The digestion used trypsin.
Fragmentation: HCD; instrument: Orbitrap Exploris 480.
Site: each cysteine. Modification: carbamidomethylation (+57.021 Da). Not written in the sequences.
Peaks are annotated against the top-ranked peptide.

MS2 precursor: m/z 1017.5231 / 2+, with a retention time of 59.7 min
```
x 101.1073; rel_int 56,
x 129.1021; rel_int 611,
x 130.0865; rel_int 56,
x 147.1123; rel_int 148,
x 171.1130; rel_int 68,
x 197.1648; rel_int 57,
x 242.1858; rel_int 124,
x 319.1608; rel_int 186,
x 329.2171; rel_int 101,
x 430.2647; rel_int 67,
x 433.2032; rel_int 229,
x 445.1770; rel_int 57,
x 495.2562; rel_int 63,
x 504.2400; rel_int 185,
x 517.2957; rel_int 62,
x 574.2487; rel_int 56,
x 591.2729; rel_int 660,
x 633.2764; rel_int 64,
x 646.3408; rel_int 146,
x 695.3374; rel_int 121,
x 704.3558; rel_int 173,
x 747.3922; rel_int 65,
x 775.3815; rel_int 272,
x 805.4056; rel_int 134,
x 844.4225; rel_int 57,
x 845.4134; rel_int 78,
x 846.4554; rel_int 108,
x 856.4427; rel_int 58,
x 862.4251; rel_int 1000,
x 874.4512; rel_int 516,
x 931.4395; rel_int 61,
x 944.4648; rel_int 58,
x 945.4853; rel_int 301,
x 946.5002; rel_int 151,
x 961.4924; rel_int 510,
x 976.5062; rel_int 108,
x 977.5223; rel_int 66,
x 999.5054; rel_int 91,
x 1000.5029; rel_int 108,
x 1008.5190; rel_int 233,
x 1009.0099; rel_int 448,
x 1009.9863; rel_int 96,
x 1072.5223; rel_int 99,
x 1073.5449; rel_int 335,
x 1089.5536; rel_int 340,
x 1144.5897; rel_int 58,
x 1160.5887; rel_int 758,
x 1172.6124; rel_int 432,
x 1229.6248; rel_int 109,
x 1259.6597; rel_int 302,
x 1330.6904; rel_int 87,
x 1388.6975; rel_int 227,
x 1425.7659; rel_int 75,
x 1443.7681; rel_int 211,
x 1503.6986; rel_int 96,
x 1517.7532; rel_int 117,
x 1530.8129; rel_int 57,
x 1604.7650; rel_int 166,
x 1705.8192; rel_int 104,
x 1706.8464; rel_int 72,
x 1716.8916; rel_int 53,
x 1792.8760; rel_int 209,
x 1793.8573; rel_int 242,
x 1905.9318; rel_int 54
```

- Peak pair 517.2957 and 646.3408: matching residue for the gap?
  Gap: 129.0451 | Match: glutamate (E) | Residue mass: 129.0426

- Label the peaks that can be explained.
  147.11	y1 +K
319.16	y3 +GD
433.20	y4 +N
504.24	y5 +A
591.27	y6 +S
704.36	y7 +I
805.41	y8 +T
862.43	y9 +G
961.49	y10 +V
1089.55	y11 +Q
1160.59	y12 +A
1259.66	y13 +V
1388.70	y14 +E
1517.75	y15 +E
1604.77	y16 +S
1705.82	y17 +T
1905.93	y19 +IS
242.19	b2 +KI
329.22	b3 +S
430.26	b4 +T
517.30	b5 +S
646.34	b6 +E
775.38	b7 +E
874.45	b8 +V
945.49	b9 +A
1073.54	b10 +Q
1172.61	b11 +V
1229.62	b12 +G
1330.69	b13 +T
1443.77	b14 +I
944.46	b19 2+
129.10	y1-H2O
130.09	y1-NH3
574.25	y6-NH3
844.42	y9-H2O
1072.52	y11-NH3
856.44	b8-H2O
1425.77	b14-H2O
101.11	a1
846.46	a8
1008.52	precursor-H2O 2+
1009.01	precursor-NH3 2+
171.11	internal-VA

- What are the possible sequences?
  KISTSEEVAQVGTISANGDK - very strong, 99%

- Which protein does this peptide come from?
  Chaperonin GroEL 1 (groEL1, Q1MKX4, Rhizobium johnstonii), residues 137 to 156; it is shared, with other genes numbering 1.